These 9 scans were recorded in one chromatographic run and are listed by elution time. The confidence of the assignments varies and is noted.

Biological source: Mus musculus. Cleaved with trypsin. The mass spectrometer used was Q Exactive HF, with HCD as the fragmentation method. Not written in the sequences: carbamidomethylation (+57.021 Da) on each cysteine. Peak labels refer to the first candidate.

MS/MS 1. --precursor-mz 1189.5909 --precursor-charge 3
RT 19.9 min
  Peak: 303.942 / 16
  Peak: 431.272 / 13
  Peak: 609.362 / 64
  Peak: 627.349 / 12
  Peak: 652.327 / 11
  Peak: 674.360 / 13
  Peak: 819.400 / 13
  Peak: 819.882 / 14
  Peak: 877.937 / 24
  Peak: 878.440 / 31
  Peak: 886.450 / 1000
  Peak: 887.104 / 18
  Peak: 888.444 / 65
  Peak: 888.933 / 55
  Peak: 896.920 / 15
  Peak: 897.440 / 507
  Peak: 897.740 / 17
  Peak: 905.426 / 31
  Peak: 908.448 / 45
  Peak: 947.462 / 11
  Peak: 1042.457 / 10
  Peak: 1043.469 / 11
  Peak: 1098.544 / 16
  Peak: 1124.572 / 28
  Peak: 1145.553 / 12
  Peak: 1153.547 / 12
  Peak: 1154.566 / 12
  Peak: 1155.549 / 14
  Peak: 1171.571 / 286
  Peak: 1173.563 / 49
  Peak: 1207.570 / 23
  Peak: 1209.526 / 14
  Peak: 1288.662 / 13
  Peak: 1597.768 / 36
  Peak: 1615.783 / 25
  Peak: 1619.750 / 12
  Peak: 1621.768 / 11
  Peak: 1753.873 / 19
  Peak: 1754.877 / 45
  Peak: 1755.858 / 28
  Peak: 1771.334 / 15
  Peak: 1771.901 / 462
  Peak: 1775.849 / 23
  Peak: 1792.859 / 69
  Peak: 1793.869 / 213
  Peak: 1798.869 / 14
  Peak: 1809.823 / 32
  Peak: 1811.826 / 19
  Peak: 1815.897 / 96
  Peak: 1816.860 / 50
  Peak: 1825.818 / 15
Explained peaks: y(18) (1615.783), y(19) (1771.901), y(19)(2+) (886.450), b(18) (1793.869), b(18)(2+) (897.440), y(18)-H2O (1597.768), y(19)-H2O (1753.873), y(19)-NH3 (1754.877), y(19)-NH3(2+) (877.937), b(18)-H2O (1775.849), b(18)-H2O(2+) (888.444), b(18)-NH3(2+) (888.933), y(19)-NH3(2+)+i (878.440)
Plausible peptides:
* LRPLPSPSPSVAAGCSESRGAALGATESEGPGRSAGK as its M+2 isotope	0.20
* IPLRCTAHYVAYHVESKVYAVATSTNTPCTR as its M+1 isotope	0.05
Precursor neutral mass: 3565.751 Da (M+2 peak)

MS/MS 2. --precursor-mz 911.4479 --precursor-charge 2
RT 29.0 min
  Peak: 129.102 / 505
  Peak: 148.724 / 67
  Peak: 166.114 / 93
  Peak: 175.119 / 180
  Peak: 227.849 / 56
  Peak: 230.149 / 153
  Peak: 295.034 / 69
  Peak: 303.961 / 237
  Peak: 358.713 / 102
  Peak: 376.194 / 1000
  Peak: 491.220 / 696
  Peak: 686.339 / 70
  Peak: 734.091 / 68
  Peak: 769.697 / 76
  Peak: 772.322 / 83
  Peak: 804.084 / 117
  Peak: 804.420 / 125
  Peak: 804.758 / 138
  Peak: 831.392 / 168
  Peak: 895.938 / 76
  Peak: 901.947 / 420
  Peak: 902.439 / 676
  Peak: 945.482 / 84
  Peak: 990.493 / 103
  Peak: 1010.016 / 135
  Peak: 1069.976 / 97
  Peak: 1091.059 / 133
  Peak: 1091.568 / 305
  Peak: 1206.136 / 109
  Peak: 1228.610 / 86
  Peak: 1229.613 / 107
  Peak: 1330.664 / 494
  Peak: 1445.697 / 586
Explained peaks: y(1) (175.119), y(4) (376.194), y(5) (491.220), y(8) (831.392), b(9) (990.493), b(12) (1330.664), b(13) (1445.697), precursor-H2O(2+) (901.947), precursor-NH3(2+) (902.439)
Plausible peptides:
* SSVSLSWSRPKDDGGSR as its M+1 isotope	0.85
Monoisotopic mass: 1819.8813 Da
Protein: Titin (Ttn, A2ASS6)
Location: 32133-32149
Precursor neutral mass: 1820.881 Da (M+1 peak)

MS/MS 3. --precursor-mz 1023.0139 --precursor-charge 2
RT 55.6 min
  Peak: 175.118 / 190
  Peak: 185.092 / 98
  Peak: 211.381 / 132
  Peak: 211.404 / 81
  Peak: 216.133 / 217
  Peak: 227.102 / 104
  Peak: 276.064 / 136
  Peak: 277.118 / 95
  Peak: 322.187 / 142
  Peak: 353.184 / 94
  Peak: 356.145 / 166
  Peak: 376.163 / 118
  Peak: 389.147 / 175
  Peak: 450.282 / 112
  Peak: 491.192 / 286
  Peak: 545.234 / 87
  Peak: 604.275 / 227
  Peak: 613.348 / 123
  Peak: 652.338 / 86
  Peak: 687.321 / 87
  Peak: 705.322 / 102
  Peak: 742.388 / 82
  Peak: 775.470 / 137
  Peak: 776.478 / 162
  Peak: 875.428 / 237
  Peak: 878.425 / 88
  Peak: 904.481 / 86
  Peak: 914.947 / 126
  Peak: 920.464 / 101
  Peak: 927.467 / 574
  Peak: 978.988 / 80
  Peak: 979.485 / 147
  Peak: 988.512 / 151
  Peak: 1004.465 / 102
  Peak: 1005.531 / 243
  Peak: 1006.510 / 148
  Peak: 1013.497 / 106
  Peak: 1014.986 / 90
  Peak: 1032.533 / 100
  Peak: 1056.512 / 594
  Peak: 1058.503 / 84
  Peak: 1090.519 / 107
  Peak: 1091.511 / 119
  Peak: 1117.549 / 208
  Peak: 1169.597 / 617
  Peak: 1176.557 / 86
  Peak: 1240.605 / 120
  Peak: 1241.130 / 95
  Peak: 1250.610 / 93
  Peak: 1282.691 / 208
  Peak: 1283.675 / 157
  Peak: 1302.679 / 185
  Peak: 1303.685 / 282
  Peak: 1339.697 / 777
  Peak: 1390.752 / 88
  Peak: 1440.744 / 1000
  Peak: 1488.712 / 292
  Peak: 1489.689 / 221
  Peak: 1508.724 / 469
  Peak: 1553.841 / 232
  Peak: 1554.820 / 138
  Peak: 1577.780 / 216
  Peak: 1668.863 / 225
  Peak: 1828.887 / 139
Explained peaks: y(1) (175.118), y(2) (322.187), y(3) (450.282), y(4) (613.348), y(5) (742.388), y(7) (927.467), y(8) (1056.512), y(9) (1169.597), y(10) (1282.691), y(11) (1339.697), y(12) (1440.744), y(13) (1553.841), y(14) (1668.863), y(15) (1828.887), y(15)(2+) (914.947), y(16)(2+) (978.988), b(2) (216.133), b(3) (376.163), b(4) (491.192), b(5) (604.275), b(6) (705.322), b(8) (875.428), b(9) (988.512), b(10) (1117.549), precursor-H2O(2+) (1013.497), int. CD (276.064), int. CDI (389.147), y(16)(2+)+i (979.485)
Plausible peptides:
* SKCDITGLIEGQEYKFR as its M+1 isotope	0.99
Monoisotopic mass: 2043.0095 Da
Protein: Titin (Ttn, A2ASS6)
Location: 17041-17057
Precursor neutral mass: 2044.013 Da (M+1 peak)

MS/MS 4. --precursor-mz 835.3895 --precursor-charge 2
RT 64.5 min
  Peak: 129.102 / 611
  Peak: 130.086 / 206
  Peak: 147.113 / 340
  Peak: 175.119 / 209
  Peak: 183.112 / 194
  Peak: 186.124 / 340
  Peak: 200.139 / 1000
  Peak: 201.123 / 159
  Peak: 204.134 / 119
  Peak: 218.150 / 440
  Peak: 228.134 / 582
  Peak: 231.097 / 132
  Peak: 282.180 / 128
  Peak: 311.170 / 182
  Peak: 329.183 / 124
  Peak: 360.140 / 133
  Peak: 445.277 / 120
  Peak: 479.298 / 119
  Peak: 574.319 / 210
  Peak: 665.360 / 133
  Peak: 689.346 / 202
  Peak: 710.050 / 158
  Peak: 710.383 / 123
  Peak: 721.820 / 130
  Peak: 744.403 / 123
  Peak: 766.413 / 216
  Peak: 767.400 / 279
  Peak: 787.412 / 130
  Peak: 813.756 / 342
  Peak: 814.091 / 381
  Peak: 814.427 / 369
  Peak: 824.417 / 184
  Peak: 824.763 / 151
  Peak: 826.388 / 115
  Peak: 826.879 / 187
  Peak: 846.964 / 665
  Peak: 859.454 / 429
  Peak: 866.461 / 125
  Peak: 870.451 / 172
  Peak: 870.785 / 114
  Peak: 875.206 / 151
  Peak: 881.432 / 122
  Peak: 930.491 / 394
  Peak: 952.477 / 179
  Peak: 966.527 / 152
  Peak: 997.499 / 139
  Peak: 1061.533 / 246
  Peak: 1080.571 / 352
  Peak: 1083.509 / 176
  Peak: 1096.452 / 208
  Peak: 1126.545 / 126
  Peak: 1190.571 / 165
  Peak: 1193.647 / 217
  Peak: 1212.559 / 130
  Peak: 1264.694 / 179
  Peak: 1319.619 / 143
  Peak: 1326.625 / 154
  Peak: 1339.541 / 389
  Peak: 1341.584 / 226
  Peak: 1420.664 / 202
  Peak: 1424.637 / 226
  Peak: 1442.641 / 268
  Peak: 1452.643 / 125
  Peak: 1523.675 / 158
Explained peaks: y(1) (147.113), y(2) (218.150), y(4) (445.277), y(5) (574.319), y(6) (689.346), y(8) (859.454), y(9) (930.491), y(10) (1061.533), y(11) (1190.571), y(12) (1341.584), y(13) (1442.641), y(13)(2+) (721.820), b(2) (228.134), b(3) (329.183), b(10) (1096.452), b(12) (1339.541), b(13) (1452.643), b(14) (1523.675), y(1)-H2O (129.102), y(1)-NH3 (130.086), y(2)-NH3 (201.123), y(13)-H2O (1424.637), b(3)-H2O (311.170), a(2) (200.139), precursor-H2O(2+) (826.388), precursor-NH3(2+) (826.879)
Plausible peptides:
* NLTEEMAGLDENIAK plus a sodium ion in place of a proton (+21.982 Da), site not determined	0.90
Precursor neutral mass: 1668.764 Da

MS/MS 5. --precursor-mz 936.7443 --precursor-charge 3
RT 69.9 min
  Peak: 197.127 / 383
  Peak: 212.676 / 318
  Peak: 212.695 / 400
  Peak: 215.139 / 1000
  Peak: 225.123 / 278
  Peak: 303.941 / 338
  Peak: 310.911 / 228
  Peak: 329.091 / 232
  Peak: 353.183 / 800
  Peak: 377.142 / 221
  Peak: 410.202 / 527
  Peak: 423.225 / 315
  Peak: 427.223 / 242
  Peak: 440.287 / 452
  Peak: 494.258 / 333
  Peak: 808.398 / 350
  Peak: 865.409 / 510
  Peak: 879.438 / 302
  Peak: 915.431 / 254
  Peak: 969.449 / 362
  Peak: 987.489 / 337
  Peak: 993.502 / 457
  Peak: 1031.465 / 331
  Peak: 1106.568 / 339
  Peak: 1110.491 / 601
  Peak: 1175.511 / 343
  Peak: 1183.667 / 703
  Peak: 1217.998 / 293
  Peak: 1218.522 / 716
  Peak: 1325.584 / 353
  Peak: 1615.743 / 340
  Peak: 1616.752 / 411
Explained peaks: y(3) (423.225), y(4) (494.258), y(7) (865.409), y(8) (993.502), y(9) (1106.568), y(13) (1615.743), y(13)(2+) (808.398), y(15)(2+) (915.431), y(21)(2+) (1217.998), b(2)-H2O (225.123), b(3)-H2O (353.183), b(4)-H2O (410.202), a(2) (215.139), y(13)+i (1616.752)
Plausible peptides:
* ELQGCGTDDDVAMCFIKNQEAFEK as its M+3 isotope	0.90
Monoisotopic mass: 2804.2092 Da
Protein: Obscurin (Obscn, A2AAJ9)
Location: 6706-6729
Precursor neutral mass: 2807.211 Da (M+3 peak)

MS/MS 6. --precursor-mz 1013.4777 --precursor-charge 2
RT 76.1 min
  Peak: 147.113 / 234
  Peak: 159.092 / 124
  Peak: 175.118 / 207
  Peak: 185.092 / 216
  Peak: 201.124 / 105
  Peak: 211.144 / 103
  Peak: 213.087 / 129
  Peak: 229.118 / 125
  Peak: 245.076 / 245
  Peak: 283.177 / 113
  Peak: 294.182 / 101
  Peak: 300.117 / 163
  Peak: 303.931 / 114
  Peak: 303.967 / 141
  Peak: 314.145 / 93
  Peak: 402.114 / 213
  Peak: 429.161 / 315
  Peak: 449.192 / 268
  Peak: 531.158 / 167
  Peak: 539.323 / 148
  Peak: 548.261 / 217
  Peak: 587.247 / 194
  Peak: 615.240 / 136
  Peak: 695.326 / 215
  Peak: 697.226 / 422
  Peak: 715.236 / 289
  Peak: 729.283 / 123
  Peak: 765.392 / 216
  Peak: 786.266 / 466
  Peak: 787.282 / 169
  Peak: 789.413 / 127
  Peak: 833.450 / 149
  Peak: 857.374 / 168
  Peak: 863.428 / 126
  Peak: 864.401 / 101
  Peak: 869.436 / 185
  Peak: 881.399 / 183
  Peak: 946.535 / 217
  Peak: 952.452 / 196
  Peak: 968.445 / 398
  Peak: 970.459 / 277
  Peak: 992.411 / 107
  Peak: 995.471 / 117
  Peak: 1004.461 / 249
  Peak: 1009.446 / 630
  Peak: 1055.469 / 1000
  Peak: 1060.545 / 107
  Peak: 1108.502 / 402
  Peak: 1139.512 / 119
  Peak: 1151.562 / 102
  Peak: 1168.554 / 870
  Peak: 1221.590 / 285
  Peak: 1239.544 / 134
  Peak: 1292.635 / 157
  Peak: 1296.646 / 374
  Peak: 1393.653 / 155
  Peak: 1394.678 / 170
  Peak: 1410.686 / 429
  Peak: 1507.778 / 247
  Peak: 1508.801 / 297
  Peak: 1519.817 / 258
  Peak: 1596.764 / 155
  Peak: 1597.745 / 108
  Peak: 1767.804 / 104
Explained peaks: y(1) (175.118), y(3) (449.192), y(4) (548.261), y(5) (695.326), y(6) (881.399), y(7) (968.445), y(8) (1055.469), y(9) (1168.554), y(10) (1296.646), y(11) (1410.686), y(12) (1596.764), b(2) (185.092), b(3) (300.117), b(4) (429.161), b(5) (615.240), b(6) (729.283), b(7) (857.374), b(8) (970.459), y(11)-NH3 (1393.653), b(8)-H2O (952.452), a(5) (587.247), precursor-NH3(2+) (1004.461), int. LS (201.124), int. PD (213.087), int. DE (245.076), W immonium (159.092)
Plausible peptides:
* SPDEWNKLSSWFVCNR as its M+1 isotope	0.90
Monoisotopic mass: 2023.9210 Da
Protein: AMP deaminase 1 (Ampd1, Q3V1D3)
Location: 430-445
Precursor neutral mass: 2024.941 Da (M+1 peak)

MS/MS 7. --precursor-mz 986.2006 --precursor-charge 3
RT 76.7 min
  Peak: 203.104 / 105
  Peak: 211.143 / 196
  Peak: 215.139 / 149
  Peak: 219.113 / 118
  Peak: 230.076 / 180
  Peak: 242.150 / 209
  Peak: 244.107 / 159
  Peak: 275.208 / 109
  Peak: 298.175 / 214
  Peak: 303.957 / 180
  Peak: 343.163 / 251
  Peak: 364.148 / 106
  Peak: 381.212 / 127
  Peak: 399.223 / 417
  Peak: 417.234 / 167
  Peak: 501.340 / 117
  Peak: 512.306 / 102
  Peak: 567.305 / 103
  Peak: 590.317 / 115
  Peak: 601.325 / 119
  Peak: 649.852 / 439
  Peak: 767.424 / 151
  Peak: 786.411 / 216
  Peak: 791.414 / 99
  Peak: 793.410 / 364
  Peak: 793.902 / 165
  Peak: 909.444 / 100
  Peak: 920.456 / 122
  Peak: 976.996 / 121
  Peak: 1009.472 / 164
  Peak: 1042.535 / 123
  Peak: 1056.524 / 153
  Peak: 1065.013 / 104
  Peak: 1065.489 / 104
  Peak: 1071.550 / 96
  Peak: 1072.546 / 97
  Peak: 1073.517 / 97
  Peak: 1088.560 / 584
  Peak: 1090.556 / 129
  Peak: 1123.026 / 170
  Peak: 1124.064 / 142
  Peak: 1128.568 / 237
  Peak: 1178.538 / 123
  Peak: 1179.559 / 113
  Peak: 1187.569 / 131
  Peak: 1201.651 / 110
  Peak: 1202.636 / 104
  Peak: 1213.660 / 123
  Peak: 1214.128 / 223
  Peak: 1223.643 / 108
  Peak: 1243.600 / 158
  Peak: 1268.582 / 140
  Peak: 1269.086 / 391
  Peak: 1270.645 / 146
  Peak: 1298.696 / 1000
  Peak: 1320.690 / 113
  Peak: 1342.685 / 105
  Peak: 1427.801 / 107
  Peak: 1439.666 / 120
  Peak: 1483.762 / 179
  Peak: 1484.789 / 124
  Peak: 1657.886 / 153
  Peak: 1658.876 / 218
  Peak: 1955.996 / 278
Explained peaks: y(2) (275.208), y(4) (567.305), y(6) (767.424), y(9) (1088.560), y(10) (1201.651), y(10)(2+) (601.325), y(11) (1298.696), y(11)(2+) (649.852), y(14) (1483.762), y(18) (1955.996), y(22)(2+) (1213.660), y(24)(2+) (1320.690), y(26)(2+) (1427.801), b(2) (203.104), b(4) (417.234), b(16) (1657.886), y(9)-NH3 (1071.550), b(3)-H2O (298.175), b(4)-H2O (399.223), b(5)-H2O (512.306), int. PL (211.143), int. TI (215.139), int. DGG (230.076), int. GW (244.107), y(9)-NH3+i (1072.546), b(16)+i (1658.876)
Plausible peptides:
* TTITIGWVKPLFDGGAPITGYTVEYKK as its M+1 isotope	0.99
Monoisotopic mass: 2954.5793 Da
Protein: Titin (Ttn, A2ASS6)
Location: 27887-27913
Precursor neutral mass: 2955.580 Da (M+1 peak)

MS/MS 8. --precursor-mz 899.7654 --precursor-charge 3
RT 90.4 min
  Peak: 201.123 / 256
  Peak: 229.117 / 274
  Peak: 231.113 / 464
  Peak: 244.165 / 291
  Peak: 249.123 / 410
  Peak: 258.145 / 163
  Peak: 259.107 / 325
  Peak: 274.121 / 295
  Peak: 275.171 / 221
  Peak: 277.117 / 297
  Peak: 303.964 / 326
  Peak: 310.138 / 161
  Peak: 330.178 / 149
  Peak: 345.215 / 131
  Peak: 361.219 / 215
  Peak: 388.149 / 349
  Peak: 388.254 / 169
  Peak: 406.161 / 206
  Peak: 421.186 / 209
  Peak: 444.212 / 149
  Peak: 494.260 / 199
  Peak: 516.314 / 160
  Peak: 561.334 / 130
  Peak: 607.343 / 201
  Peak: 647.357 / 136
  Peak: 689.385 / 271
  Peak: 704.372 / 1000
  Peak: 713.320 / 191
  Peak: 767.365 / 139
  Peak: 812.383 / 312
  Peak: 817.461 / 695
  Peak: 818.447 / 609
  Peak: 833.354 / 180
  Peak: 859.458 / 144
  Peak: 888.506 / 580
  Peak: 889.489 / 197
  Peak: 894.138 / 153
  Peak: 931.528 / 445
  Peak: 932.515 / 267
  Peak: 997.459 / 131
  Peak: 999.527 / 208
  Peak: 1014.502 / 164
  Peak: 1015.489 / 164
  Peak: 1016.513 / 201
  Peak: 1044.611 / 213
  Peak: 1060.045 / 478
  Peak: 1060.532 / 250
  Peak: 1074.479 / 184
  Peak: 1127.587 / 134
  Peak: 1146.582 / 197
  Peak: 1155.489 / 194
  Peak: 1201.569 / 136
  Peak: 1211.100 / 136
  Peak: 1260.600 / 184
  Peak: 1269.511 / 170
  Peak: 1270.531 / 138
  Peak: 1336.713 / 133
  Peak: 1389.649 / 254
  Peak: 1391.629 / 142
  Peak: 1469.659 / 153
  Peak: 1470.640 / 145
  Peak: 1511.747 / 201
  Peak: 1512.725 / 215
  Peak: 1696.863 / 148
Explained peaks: y(2) (275.171), y(3) (388.254), y(4) (516.314), y(5) (647.357), y(6) (704.372), y(7) (817.461), y(8) (888.506), y(11) (1260.600), y(12) (1389.649), y(15)(2+) (859.458), y(20)(2+) (1146.582), y(21)(2+) (1211.100), b(2) (277.117), b(3) (406.161), b(17)(2+) (997.459), y(2)-NH3 (258.145), y(9)-NH3 (999.527), y(10)-H2O (1127.587), b(2)-H2O (259.107), b(3)-H2O (388.149), b(7)-H2O (833.354), a(2) (249.123), int. SNLQ(deam) (444.212)
Plausible peptides:
* EFEMSNLQ(deam)SKIEDEQALGMQLQK	0.50
* EFEMSN(deam)LQSKIEDEQALGMQLQK	0.25
* EFEMSNLQSKIEDEQALGMQLQK as its M+1 isotope	0.15
Precursor neutral mass: 2696.274 Da

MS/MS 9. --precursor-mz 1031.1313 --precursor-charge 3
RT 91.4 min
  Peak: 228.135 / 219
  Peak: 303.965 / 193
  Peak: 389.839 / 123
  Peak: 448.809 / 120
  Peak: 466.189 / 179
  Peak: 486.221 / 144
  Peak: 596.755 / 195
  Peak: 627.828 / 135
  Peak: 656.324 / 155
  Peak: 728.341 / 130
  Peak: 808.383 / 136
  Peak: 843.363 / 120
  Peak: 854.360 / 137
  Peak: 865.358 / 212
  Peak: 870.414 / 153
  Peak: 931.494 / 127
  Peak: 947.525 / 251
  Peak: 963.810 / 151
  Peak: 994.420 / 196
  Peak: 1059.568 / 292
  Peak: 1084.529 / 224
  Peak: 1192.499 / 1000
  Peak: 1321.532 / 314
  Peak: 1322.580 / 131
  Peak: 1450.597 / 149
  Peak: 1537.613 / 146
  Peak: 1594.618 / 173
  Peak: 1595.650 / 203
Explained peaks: y(3) (466.189), y(7) (865.358), y(8) (994.420), y(10) (1192.499), y(10)(2+) (596.755), y(11) (1321.532), y(12) (1450.597), y(13) (1537.613), y(14) (1594.618), y(15)(2+) (854.360), b(2) (228.135), b(4) (486.221), b(6) (656.324), b(10) (1084.529)
Plausible peptides:
* NLEEAVAEDLAEVLGSEEPTEGDVQCMR as its M+1 isotope	0.90
Monoisotopic mass: 3089.3805 Da
Protein: Xin actin-binding repeat-containing protein 1 (Xirp1, O70373)
Location: 68-95
Precursor neutral mass: 3090.372 Da (M+1 peak)